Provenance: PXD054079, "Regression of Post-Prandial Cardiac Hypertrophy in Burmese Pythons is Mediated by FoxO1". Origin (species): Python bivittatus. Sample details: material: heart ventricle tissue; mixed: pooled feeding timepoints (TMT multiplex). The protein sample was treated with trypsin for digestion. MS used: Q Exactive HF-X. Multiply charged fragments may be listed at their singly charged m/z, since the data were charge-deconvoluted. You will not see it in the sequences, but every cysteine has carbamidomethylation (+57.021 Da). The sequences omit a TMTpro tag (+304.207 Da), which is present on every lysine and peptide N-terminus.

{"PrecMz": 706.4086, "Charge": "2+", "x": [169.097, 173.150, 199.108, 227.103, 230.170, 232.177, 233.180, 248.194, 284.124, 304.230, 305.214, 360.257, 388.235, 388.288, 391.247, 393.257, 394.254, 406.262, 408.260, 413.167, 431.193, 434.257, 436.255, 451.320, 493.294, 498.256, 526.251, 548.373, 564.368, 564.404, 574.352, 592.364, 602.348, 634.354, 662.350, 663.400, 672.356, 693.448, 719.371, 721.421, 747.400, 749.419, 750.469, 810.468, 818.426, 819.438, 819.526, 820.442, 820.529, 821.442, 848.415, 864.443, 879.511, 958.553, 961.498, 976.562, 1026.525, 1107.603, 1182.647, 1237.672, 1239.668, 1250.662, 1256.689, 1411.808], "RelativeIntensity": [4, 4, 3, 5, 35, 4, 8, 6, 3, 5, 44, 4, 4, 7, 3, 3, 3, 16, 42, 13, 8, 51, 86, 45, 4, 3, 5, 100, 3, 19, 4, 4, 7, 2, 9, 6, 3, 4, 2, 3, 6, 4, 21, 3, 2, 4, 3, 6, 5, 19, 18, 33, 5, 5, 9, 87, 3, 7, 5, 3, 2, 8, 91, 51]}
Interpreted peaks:
- 451.320: y1
- 564.404: y2
- 693.448: y3
- 750.469: y4
- 879.511: y5
- 976.562: y6
- 436.255: b1
- 662.350: b3
- 719.371: b4
- 848.415: b5
- 961.498: b6
- 958.553: y6-H2O
- 408.260: a1
- 634.354: a3
- 1411.808: precursor
- 284.124: int PEG
- 413.167: int PEGE
- 526.251: int PEGEI
- 305.214: tag ion
Possible identities:
  MPEGEIK | 99%
Elemental formula: C50[13C]14H108N10[15N]4O18S
Precursor error: -0.8 ppm
Intensity explained: 48%
Cleavages seen: 6 of 6
Source protein: NADH dehydrogenase [ubiquinone] iron-sulfur protein 2, mitochondrial (NDUFS2, A0A9F2KV97)
Taxon: Python bivittatus
Observed mass: 1410.803 Da
Residues the ladder does not order: none